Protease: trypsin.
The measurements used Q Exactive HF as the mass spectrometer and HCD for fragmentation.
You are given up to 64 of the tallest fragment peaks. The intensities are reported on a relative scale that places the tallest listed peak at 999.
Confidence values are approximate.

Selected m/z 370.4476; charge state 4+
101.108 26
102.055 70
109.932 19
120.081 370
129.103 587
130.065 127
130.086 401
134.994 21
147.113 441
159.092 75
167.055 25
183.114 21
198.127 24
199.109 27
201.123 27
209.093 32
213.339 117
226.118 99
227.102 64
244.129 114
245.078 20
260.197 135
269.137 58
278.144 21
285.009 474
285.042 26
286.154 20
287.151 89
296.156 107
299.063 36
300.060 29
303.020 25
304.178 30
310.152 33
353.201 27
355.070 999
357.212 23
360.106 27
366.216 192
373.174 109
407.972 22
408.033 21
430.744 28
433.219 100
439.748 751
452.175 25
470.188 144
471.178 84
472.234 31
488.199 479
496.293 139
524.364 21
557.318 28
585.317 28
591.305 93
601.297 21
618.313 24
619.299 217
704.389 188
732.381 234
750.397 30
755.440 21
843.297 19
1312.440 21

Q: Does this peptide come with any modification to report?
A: No modifications to list.

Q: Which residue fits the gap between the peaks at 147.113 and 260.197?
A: Measured gap 113.084 versus residue mass 113.084: a match to leucine or isoleucine (L/I).

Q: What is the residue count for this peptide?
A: Residues: 11.

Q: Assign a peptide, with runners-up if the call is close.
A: KDEDLFREWLK - almost certain

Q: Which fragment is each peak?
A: y1 (147.11) | y2 (260.20) | y5++ (366.22) | y6++ (439.75) | y7++ (496.29) | b2 (244.13) | b3 (373.17) | b4 (488.20) | y1-H2O (129.10) | y1-NH3 (130.09) | y4-H2O (557.32) | y5-H2O++ (357.21) | y6-H2O++ (430.74) | b2-H2O (226.12) | b2-NH3 (227.10) | b4-H2O (470.19) | b4-NH3 (471.18) | a1 (101.11) | int. DE (245.08) | int. RE (286.15) | int. FR (304.18) | int. DED (360.11) | int. FRE (433.22) | int. REW (472.23) | int. REWL (585.32) | int. FREW (619.30) | immonium E (102.06) | immonium F (120.08) | immonium W (159.09)

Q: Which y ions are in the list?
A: y1, y2, y5, y6 and y7.

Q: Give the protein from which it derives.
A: Barrier-to-autointegration factor (Banf1, O54962), residues 54 to 64.

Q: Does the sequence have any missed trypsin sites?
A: The peptide has 2, after K1 and R7.

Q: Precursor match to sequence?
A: Theoretical m/z 370.4464; mass error +3.2 ppm.